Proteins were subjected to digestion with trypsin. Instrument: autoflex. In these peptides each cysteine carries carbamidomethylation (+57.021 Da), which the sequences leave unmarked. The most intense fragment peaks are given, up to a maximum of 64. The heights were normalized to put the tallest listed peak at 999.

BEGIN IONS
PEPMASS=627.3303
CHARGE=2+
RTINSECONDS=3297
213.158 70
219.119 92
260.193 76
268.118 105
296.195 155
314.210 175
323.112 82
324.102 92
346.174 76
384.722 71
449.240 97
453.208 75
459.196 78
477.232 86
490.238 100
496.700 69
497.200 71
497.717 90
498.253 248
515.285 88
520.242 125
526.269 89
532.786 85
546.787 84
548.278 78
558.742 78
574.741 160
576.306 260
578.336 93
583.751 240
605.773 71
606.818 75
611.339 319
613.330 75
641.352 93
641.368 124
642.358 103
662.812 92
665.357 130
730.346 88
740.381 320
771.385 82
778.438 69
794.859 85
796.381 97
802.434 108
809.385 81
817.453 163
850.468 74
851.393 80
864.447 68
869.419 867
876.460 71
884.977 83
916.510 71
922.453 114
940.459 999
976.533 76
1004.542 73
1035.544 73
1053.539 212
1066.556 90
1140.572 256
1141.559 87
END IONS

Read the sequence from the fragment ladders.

Precursor m/z = 627.3303, charge = 2+, neutral mass = 1252.646 Da.

Start at 19.018 (water plus a proton) and follow the y series from the C-terminus:
y 498.253: +479.235 = a gap of unknown composition
y 611.339: +113.086 = L/I
y 740.381: +129.042 = E
y 869.419: +129.038 = E
y 940.459: +71.040 = A
y 1053.539: +113.080 = L/I
y 1140.572: +87.033 = S
Interval from the last y ion to the full peptide (MH+): 113.08 = L/I

These singly charged ions give only part of the sequence: LSLAEEL[gap 479.235]. Mass does not tell L from I, so L stands for either.

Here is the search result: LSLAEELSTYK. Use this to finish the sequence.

479.235 Da is STYK, whose residues add up to 479.238.
Calculated mass 1252.655 Da; observed 1252.646 Da.

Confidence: almost certain
Identified fragments: [(498.253, "y4"), (611.339, "y5"), (740.381, "y6"), (869.419, "y7"), (940.459, "y8"), (1053.539, "y9"), (1140.572, "y10"), (314.210, "b3"), (922.453, "y8-H2O"), (1035.544, "y9-H2O"), (296.195, "b3-H2O")]